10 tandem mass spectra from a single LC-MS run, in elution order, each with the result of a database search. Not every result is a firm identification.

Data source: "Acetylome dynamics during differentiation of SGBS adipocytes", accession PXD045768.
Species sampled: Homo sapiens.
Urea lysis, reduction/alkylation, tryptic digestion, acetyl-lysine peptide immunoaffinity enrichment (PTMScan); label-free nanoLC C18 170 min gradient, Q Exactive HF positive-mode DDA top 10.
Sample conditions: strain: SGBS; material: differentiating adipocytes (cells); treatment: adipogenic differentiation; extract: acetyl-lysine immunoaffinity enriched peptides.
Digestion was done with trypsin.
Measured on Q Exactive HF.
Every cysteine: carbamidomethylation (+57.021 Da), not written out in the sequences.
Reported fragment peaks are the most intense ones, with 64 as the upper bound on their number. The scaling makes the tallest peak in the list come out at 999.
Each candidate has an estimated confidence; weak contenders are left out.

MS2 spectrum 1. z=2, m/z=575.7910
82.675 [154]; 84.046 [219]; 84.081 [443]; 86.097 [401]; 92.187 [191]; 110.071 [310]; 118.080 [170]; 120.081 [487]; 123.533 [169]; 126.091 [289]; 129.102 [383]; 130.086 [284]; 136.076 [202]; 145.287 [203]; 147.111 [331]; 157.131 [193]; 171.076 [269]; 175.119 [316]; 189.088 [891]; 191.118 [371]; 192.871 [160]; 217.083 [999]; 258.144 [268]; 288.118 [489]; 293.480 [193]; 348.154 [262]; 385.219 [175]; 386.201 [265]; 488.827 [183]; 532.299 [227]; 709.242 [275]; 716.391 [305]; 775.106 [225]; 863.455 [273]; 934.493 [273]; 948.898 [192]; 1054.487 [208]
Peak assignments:
147.111  y1+ +K
716.391  y6+
863.455  y7+ +F
934.493  y8+ +A
217.083  b2+ +SE
288.118  b3+ +A
129.102  y1-H2O+
130.086  y1-NH3+
258.144  y2-NH3+
385.219  y3-H2O+
386.201  y3-NH3+
189.088  a2+
348.154  int EAF
84.081  imm(K-NH3)
86.097  imm(L/I)
120.081  imm(F)
First choice: SEAFEALQQK
Probability: 0.85
Close rivals: none of these (prob. 0.15)

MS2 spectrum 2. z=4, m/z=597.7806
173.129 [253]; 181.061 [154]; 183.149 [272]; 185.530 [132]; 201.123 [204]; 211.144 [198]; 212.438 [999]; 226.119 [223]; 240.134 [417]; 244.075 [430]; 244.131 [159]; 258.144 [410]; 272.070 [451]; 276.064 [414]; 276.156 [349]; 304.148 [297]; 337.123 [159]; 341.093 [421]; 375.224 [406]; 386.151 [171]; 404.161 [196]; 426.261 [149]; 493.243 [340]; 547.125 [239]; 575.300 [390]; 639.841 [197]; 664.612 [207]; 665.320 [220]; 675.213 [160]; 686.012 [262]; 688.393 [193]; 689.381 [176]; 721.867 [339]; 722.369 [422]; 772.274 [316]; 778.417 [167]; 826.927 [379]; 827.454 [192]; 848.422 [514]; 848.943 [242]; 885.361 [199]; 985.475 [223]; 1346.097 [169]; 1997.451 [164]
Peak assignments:
276.156  y2+ +EK
375.224  y3+ +V
575.300  y5+ +AE
688.393  y6+ +I
848.422  y7+ +C
985.475  y8+ +H
493.243  y8++
665.320  y11++ +EKS
721.867  y12++ +L
778.417  y13++ +L
826.927  y14++ +P
258.144  y2-H2O+
272.070  b2-H2O+
547.125  b4-H2O+
722.369  y12++ 13C
First choice: ECCDK[+42.0106]PLLEKSHCIAEVEK picked at isotope +1
Probability: 0.95

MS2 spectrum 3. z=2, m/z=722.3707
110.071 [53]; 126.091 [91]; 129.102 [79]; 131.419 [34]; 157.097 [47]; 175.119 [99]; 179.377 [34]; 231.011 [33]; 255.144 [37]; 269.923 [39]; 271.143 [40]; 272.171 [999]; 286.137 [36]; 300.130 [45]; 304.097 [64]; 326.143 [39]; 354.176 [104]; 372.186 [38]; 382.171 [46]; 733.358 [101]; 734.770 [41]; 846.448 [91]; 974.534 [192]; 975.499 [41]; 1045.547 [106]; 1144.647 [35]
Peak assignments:
175.119  y1+ +R
272.171  y2+ +P
733.358  y6+
846.448  y7+ +L
1045.547  y9+ +AQ
157.097  b2+ +VG
255.144  y2-NH3+
382.171  b5-NH3+
129.102  a2+
300.130  int GGNA
First choice: VGGNAAQLAQFDPR
Probability: 0.90

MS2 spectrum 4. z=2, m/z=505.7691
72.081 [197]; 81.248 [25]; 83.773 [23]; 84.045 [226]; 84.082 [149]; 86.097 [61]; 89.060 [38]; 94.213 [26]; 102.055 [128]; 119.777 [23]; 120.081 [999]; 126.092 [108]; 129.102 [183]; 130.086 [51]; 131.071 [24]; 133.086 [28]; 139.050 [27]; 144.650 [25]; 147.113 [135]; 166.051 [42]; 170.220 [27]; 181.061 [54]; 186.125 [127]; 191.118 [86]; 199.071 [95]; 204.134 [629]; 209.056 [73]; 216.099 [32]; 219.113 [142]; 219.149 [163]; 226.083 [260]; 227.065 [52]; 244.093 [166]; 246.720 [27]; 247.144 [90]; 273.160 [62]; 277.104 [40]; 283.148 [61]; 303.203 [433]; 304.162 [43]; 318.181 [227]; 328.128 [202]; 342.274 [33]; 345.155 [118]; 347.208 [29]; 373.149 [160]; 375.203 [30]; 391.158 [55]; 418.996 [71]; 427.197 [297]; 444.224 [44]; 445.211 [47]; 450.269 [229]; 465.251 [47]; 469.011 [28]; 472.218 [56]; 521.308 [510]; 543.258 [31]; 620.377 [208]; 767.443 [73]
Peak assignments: -
First choice: no reliable match

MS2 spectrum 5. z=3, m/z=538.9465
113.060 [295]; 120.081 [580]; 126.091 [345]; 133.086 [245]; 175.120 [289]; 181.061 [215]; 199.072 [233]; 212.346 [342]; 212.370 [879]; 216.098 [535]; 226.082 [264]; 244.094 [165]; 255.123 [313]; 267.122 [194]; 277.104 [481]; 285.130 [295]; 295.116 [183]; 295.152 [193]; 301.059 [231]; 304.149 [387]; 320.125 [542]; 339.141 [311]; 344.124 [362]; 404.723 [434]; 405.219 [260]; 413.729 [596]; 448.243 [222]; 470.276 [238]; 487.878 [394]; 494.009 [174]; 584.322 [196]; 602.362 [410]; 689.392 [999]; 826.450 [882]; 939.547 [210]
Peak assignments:
175.120  y1+ +R
602.362  y5+
689.392  y6+ +S
826.450  y7+ +H
413.729  y7++
939.547  y8+ +L
470.276  y8++
584.322  y10++ +DL
244.094  b2+ +NE
404.723  y7-H2O++
405.219  y7-NH3++
226.082  b2-H2O+
216.098  a2+
320.125  int GFD
120.081  imm(F)
126.091  imm(K(ac)-NH3)
First choice: NEGFDLLHSGK[+42.0106]SIR
Probability: 0.99

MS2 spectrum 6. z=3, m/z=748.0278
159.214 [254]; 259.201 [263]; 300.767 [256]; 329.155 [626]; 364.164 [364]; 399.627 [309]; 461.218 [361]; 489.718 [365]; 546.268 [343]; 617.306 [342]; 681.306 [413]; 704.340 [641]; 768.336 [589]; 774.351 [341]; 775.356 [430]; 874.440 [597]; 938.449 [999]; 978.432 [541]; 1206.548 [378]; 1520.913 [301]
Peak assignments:
364.164  y3+ +GCK
681.306  y6+ +AVM[+15.9949]
768.336  y7+ +S
938.449  y9+ +GL
774.351  b8+
978.432  b10+ +FG
546.268  y5-CH4SO+
617.306  y6-CH4SO+
704.340  y7-CH4SO+
874.440  y9-CH4SO+
461.218  y9-NH3++
First choice: TPGSTCAVFGLGGVGLSAVM[+15.9949]GCK
Probability: 0.90

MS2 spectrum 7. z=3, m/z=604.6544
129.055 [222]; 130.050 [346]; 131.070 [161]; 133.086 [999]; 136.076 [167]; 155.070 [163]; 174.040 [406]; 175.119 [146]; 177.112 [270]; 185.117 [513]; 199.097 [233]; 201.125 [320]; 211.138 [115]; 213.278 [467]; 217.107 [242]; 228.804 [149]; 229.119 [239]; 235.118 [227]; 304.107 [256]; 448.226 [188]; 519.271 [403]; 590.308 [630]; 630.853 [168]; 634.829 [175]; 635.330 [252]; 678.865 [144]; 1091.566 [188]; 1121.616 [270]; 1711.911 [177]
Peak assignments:
175.119  y1+ +R
519.271  y4+ +ALC
590.308  y5+ +A
1121.616  y10+
229.119  b2+ +VE
201.125  a2+
First choice: VEDLPHGFLTLAALCR
Probability: 0.90

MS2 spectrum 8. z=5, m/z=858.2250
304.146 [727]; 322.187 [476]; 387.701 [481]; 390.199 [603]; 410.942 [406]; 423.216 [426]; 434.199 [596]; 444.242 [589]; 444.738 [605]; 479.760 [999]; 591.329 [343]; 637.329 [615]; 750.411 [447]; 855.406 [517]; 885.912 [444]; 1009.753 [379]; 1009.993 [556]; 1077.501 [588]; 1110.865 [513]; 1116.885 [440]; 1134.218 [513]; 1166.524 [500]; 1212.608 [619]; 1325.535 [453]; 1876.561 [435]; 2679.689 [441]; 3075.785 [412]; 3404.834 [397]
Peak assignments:
434.199  y4+
322.187  b3+ +IHA
637.329  b6+ +TDV
750.411  b7+ +L
444.242  b8++ +H
479.760  b9++ +A
First choice: IHATDVLHAVWYLTTRPVPGLQQIHNGCGTGNETDSDGR picked at isotope +1
Probability: 0.55
Close rivals: none of these (prob. 0.45)

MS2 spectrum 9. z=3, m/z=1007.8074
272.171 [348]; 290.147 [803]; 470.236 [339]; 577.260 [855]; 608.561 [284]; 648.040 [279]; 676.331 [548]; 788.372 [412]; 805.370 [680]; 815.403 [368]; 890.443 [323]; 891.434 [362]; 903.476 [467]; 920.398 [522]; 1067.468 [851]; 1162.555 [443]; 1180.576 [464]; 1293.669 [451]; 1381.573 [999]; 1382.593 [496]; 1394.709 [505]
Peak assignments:
290.147  y2+ +DR
577.260  y5+ +TAD
676.331  y6+ +V
805.370  y7+ +E
920.398  y8+ +D
1067.468  y9+ +F
First choice: SESTFK[+42.0106]NTEISFILGQEFDEVTADDR picked at isotope +1
Probability: 0.90

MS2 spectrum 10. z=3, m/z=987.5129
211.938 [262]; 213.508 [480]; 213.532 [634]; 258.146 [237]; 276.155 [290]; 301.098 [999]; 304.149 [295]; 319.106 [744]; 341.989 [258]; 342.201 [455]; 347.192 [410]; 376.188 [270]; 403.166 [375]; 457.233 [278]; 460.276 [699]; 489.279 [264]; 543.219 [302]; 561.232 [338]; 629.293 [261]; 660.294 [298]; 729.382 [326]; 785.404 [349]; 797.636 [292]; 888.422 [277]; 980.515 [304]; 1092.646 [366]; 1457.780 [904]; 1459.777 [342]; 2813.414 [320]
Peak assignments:
276.155  y2+ +EK
347.192  y3+ +A
460.276  y4+ +L
1457.780  y13+
980.515  y17++
319.106  b3+ +ASC
561.232  b5+ +LE
660.294  b6+ +V
258.146  y2-H2O+
301.098  b3-H2O+
543.219  b5-H2O+
342.201  int LEV
376.188  int DLF
403.166  int CLE
First choice: ASCLEVLDLFLNQPHMVLSSFVLAEK
Probability: 0.90